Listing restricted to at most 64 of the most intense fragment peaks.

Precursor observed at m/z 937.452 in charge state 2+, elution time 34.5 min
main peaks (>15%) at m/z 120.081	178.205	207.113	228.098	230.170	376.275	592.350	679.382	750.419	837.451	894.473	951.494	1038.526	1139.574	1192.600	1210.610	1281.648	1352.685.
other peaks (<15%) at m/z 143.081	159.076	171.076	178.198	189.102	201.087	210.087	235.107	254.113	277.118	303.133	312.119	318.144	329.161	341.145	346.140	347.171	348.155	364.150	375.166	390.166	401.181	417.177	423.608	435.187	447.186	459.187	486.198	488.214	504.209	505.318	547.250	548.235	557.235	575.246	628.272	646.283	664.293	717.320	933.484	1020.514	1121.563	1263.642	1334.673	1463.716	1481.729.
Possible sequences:
1. GTSFEAAATSGGSASSEK(+229.16)	0.99
Mods: a TMT 6/10/11-plex tag on K18 | Elemental formula: C74[13C]4H125N20[15N]O32 | Intensity explained: 86% | Bond coverage: 15 of 17 | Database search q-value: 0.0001 | Protein: Electron transfer flavoprotein subunit alpha, mitochondrial (Etfa, Q99LC5) | Position in protein: 170-187 | Species: Mus musculus
Interpreted peaks: 376.275 = y1+ | 505.318 = y2+ | 592.350 = y3+ | 679.382 = y4+ | 750.419 = y5+ | 837.451 = y6+ | 894.473 = y7+ | 951.494 = y8+ | 1038.526 = y9+ | 1139.574 = y10+ | 1210.610 = y11+ | 1281.648 = y12+ | 1352.685 = y13+ | 1481.729 = y14+ | 159.076 = b2+ | 664.293 = b7+ | 933.484 = y8-H2O+ | 1020.514 = y9-H2O+ | 1121.563 = y10-H2O+ | 1192.600 = y11-H2O+ | 1263.642 = y12-H2O+ | 1334.673 = y13-H2O+ | 1463.716 = y14-H2O+ | 228.098 = b3-H2O+ | 375.166 = b4-H2O+ | 504.209 = b5-H2O+ | 575.246 = b6-H2O+ | 646.283 = b7-H2O+ | 717.320 = b8-H2O+ | 143.081 = AA internal | 201.087 = EA internal | 207.113 = SF-CO internal | 235.107 = SF internal | 277.118 = FE internal | 346.140 = SFE-H2O internal | 348.155 = FEA internal | 364.150 = SFE internal | 435.187 = SFEA internal | 120.081 = imm F | 230.170 = intact tag

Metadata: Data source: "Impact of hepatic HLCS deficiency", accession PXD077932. The sample under study is from Mus musculus. The sample: run type: fraction series; material: liver; genotype: Hlcs floxed; time: 24 h fasted; tmt mix: eGFP-injected control and iCre-injected Hlcs liver knockout; fraction: 10. Peptides were generated by digestion with trypsin. These are HCD spectra acquired on Orbitrap Fusion Lumos.